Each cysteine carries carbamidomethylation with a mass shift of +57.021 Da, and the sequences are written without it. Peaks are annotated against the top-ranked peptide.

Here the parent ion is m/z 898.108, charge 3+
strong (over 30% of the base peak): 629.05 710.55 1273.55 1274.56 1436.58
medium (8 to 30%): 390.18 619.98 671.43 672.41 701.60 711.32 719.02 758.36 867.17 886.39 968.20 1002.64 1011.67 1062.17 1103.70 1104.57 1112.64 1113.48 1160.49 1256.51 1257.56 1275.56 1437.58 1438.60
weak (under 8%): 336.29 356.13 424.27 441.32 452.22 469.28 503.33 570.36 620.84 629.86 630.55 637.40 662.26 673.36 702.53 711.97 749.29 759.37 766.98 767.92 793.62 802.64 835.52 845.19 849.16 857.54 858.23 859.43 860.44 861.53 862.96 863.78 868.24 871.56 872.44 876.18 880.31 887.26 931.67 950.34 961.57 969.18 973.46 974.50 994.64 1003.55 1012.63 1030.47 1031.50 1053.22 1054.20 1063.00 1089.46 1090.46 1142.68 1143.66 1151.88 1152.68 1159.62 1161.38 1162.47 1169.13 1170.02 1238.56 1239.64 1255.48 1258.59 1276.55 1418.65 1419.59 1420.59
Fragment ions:
y3 +TNR 390.18
y4 +I 503.33
y7 +SPA 758.36
y8 +T 859.43
y9 +N 973.46
y10 +W 1159.62
y11 +P 1256.51
y11^2 629.05
y12^2 +Y 710.55
y13^2 +I 766.98
y15^2 +EA 867.17
y18^2 +TCE 1062.17
y19^2 +T 1112.64
y20^2 +I 1169.13
b4 356.13
b5 +I 469.28
b6 +T 570.36
b10 1089.46
b11 +A 1160.49
b12 +I 1273.55
b13 +Y 1436.58
b13^2 719.02
b17^2 968.20
y11-H2O 1238.56
y19-H2O^2 1103.70
b5-NH3 452.22
b13-H2O 1418.65
y6 or b7 671.43
b18-H2O^2 or y17-H2O^2 1002.64
y17^2 or b18^2 1011.67
y7 iso1 759.37
y9 iso1 974.50
b10 iso1 1090.46
b11 iso1 1161.38
y11 iso1 1257.56
b12 iso1 1274.56
b13 iso1 1437.58
Leading candidate: GINAITTCEEAIYPWNTSPAITNR
Est. probability: 99%
Modifications: only the fixed ones; Monoisotopic mass: 2691.2963 Da; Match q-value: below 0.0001; Residues whose order the peaks leave open: G1-A4, T7-E9, S18-A20, T22-R24

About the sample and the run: The sample originates from Eubacterium limosum. Conditions of this sample: strain: ATCC 8486; genome: CP019962.1; material: cells; treatment: gamma-butyrobetaine as growth substrate; dose: 50 mM; medium: defined anaerobic low salt medium. Digested with trypsin. Data acquired on Orbitrap Fusion. Low-resolution MS/MS; allow 0.5 m/z on fragment masses.